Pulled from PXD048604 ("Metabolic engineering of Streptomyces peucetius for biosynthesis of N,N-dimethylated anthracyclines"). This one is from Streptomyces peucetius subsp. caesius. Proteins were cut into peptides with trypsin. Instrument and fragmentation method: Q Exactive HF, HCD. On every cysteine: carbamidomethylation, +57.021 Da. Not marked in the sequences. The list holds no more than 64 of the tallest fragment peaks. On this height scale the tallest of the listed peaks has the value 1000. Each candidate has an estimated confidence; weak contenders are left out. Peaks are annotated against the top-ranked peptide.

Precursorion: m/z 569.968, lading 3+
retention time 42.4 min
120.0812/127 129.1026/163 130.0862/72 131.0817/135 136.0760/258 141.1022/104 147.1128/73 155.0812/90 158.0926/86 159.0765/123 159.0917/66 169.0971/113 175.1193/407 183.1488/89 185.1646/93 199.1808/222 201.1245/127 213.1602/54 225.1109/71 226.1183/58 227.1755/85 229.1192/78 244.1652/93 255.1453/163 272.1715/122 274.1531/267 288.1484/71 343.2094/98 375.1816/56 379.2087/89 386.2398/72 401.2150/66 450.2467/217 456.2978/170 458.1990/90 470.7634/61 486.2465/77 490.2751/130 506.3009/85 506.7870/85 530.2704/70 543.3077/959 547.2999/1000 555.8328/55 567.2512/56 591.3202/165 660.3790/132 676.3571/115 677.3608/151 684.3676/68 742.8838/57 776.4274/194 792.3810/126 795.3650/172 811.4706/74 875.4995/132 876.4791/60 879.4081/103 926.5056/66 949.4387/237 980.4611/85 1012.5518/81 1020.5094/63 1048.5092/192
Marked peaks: 175.1193 y1; 379.2087 y3; 450.2467 y4; 547.2999 y5; 274.1531 y5^2+; 660.3790 y6; 229.1192 b2; 795.3650 b7; 949.4387 b9; 1048.5092 b10; 158.0926 y1-17; 530.2704 y5-17; 288.1484 b5-18^2+; 201.1245 a2; 1020.5094 a10; 226.1183 internal-PAG; 120.0812 Imm-F
Interpretation: VELNHSDPGVLPAGFR
How sure: secure
Modified residues: none | Explained intensity: 37% | Bonds covered: 8 of 15 | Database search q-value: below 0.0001 | Protein match: PhoH family protein (OGH68_23550, A0ABY6IBA5) | Residues: 92-107 | Species: Streptomyces peucetius | Neutral mass: 1706.882 Da